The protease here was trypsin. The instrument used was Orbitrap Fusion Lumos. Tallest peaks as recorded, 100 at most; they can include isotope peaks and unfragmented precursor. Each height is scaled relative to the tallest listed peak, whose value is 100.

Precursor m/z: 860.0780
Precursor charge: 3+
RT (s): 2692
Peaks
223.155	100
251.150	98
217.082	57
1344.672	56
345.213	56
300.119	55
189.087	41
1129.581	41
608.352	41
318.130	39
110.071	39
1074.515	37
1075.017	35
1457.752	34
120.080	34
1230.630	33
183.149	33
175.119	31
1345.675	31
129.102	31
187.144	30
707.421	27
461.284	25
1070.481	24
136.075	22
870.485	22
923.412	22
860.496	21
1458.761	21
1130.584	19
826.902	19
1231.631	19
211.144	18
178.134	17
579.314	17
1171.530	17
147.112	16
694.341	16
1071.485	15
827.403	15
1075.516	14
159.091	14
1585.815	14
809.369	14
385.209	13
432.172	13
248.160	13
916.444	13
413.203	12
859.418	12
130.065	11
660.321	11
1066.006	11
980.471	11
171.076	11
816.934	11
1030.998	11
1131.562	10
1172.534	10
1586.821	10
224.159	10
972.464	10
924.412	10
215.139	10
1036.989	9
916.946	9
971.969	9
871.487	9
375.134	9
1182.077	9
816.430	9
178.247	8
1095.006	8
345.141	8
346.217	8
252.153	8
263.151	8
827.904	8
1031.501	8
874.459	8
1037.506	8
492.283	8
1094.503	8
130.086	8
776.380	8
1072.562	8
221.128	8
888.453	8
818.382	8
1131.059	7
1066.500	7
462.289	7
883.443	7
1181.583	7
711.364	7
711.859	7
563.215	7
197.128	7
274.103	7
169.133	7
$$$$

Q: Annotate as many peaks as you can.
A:
120.080 → imm F
136.075 → imm Y
159.091 → imm W
175.119 → y1
187.144 → internal TI-CO
189.087 → a2
197.128 → internal TI-H2O
215.139 → internal TI
217.082 → b2
300.119 → b3-H2O
318.130 → b3
345.141 → internal TQD
375.134 → internal QDM
413.203 → b4-H2O
432.172 → internal STQD
461.284 → y4
462.289 → y4 M+1
608.352 → y5
707.421 → y6
870.485 → y7
871.487 → y7 M+1
916.444 → y15^2
916.946 → y15^2 M+1
971.969 → y16-NH3^2
972.464 → y16-NH3^2 M+1
980.471 → y16^2
1030.998 → y17^2
1031.501 → y17^2 M+1
1066.006 → y18-NH3^2
1066.500 → y18-NH3^2 M+1
1072.562 → y8
1074.515 → y18^2
1075.017 → y18^2 M+1
1075.516 → y18^2 M+2
1129.581 → y9
1130.584 → y9 M+1
1131.059 → y19^2
1131.562 → y19^2 M+1
1181.583 → y20^2
1182.077 → y20^2 M+1
1230.630 → y10
1231.631 → y10 M+1
1344.672 → y11
1345.675 → y11 M+1
1457.752 → y12
1458.761 → y12 M+1
1585.815 → y13
1586.821 → y13 M+1

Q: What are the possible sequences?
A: SETISTQDMQLNTGW[+15.9949]YVFGTKR
ID confidence: almost certain, 99%
Not ruled out: n/a

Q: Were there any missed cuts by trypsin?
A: 1, after K21.

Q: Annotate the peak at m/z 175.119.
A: Identity of m/z 175.119: y1 - the last residue (R), charge 1+.

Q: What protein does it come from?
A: Phosphonate ABC transporter phosphate-binding periplasmic component (CTI18_05415, A0A1P8JM30), residues 197 to 218 (shared; other genes: 5).